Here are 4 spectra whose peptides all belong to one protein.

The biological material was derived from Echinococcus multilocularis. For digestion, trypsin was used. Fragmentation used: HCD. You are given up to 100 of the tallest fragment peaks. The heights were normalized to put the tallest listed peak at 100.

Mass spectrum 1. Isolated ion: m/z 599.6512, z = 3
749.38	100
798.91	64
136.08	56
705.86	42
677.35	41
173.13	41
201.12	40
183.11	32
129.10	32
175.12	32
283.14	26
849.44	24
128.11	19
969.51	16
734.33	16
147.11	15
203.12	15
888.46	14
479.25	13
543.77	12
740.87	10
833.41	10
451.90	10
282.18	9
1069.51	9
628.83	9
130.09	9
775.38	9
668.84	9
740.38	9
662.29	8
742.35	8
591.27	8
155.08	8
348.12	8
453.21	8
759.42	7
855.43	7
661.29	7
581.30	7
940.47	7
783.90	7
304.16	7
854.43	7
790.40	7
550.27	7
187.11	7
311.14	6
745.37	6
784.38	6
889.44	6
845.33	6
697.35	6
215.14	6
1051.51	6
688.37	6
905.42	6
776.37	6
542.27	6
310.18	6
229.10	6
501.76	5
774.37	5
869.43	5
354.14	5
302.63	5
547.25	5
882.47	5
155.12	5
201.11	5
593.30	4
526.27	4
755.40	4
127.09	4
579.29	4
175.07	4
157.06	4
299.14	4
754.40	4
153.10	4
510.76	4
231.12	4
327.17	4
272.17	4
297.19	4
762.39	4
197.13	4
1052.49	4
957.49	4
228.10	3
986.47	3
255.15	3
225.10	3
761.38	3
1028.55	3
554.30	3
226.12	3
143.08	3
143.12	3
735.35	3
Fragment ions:
- y16++, 749.38
- y17++, 798.91
- y15++, 705.86
- y14++, 677.35
- a2, 173.13
- b2, 201.12
- b2-H2O, 183.11
- y1, 175.12
- y18++, 849.44
- y10++, 479.25
- y11++, 543.77
- y16-NH3++, 740.87
- b3-H2O, 282.18
- y11-NH3, 1069.51
- y13++, 628.83
- y14-NH3++, 668.84
- y16-H2O++, 740.38
- int(GP), 155.08
- y10-NH3, 940.47
- y17-NH3++, 790.40
- int(VS), 187.11
- y15-NH3++, 697.35
- y9-NH3, 869.43
- y8-NH3, 755.40
- int(GP-CO), 127.09
- int(SGPG), 299.14
- y10, 957.49
Interpretation: VTVSGPGIEANGGNGVGRR [confident, 99%]

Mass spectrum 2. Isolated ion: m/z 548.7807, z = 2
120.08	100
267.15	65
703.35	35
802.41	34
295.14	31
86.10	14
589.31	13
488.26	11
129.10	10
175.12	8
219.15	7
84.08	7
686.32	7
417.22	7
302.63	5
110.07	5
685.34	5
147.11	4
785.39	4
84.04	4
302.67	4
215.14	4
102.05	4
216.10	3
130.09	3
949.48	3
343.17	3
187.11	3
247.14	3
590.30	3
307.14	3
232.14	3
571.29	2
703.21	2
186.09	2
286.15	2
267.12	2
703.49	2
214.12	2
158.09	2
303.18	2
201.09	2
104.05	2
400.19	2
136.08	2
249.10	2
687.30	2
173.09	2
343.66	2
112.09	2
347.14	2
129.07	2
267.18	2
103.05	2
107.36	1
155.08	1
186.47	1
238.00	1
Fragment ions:
- F immonium, 120.08
- a2, 267.15
- y7, 703.35
- y8, 802.41
- b2, 295.14
- y6, 589.31
- y5, 488.26
- y1, 175.12
- int(FV-CO), 219.15
- y7-NH3, 686.32
- y4, 417.22
- y7-H2O, 685.34
- y8-NH3, 785.39
- int(NT), 216.10
- y9, 949.48
- y7-H2O++, 343.17
- int(FV), 247.14
- y2, 232.14
- y6-H2O, 571.29
- int(AN), 186.09
- y3-NH3, 286.15
- int(VN), 214.12
- y1-NH3, 158.09
- y3, 303.18
- y4-NH3, 400.19
- int(TA), 173.09
- y7-NH3++, 343.66
- R-NH3 immonium, 112.09
- int(AG), 129.07
- int(TA-H2O), 155.08
Interpretation: FFVNTANAGR [confident, 99%]

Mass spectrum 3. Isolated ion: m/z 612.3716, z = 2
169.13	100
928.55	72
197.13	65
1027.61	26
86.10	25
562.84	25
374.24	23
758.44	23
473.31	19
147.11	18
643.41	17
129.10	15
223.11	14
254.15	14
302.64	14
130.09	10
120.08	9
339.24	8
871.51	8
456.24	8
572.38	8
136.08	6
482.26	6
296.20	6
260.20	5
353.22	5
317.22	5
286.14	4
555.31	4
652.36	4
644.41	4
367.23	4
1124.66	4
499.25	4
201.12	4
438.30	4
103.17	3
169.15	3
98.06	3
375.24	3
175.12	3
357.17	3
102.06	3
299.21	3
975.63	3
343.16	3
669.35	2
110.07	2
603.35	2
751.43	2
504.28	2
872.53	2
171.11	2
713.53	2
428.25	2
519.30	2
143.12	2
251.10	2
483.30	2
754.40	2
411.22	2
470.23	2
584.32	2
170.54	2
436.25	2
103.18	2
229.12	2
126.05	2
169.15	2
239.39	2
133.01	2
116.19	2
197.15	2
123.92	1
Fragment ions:
- a2, 169.13
- y10, 928.55
- b2, 197.13
- y11, 1027.61
- L/I immonium, 86.10
- y12++, 562.84
- y4, 374.24
- y8, 758.44
- y5, 473.31
- y1, 147.11
- y7, 643.41
- y1-H2O, 129.10
- int(PVG), 254.15
- y1-NH3, 130.09
- y9, 871.51
- y6, 572.38
- int(PVGLD), 482.26
- b3, 296.20
- y2, 260.20
- b4, 353.22
- y3, 317.22
- int(GLD), 286.14
- b7, 652.36
- int(PVGL), 367.23
- y12, 1124.66
- int(LD-CO), 201.12
- int(GLDA), 357.17
- y3-H2O, 299.21
- b8, 751.43
- int(GL), 171.11
- int(GL-CO), 143.12
- int(LD), 229.12
Interpretation: VPVGLDAVVGGIK [confident, 99%]

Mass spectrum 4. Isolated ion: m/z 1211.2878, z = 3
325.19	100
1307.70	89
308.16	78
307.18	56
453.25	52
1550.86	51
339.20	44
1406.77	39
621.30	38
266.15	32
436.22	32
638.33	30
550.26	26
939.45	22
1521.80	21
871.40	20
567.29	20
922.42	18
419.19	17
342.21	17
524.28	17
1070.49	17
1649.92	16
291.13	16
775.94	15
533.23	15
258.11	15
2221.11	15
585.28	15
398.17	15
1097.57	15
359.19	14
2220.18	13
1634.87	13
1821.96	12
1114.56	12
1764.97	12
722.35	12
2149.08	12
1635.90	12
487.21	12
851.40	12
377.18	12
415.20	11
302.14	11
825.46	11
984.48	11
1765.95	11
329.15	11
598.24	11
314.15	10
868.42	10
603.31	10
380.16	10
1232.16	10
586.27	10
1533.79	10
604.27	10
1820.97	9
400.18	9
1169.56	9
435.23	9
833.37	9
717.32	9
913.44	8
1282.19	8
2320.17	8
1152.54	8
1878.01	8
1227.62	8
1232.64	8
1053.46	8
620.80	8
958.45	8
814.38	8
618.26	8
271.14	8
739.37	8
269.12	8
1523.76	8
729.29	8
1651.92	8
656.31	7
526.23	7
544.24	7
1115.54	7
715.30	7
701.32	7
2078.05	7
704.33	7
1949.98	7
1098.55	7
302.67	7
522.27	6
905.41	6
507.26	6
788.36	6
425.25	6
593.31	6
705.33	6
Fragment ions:
- b3, 325.19
- b3-NH3, 308.16
- b3-H2O, 307.18
- b4, 453.25
- y13, 1550.86
- int(PLQ), 339.20
- b6-NH3, 621.30
- b4-NH3, 436.22
- b6, 638.33
- b5-NH3, 550.26
- b9, 939.45
- b5, 567.29
- b9-NH3, 922.42
- int(PLQNA), 524.28
- b10, 1070.49
- y14, 1649.92
- y13++, 775.94
- int(QE), 258.11
- y3, 359.19
- y9, 1114.56
- y15, 1764.97
- b7-NH3, 722.35
- b8-NH3, 851.40
- int(WLD), 415.20
- int(ATE), 302.14
- y14++, 825.46
- int(AQE), 329.15
- int(QNA), 314.15
- b8, 868.42
- y5, 603.31
- y21++, 1232.16
- int(AAQE), 400.18
- b11, 1169.56
- b4-H2O, 435.23
- b11-NH3, 1152.54
- y16, 1878.01
- y10, 1227.62
- b10-NH3, 1053.46
- y8, 958.45
- int(AAQ), 271.14
- b7, 739.37
- int(EWLD), 544.24
- int(PEEMID), 715.30
- a4, 425.25
Interpretation: NPLQNATEAMVAAQEWLDVPLLIRPEEMIDPK [confident, 99%]

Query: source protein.
Filamin (EmuJ_000859700, A0A068YFL8).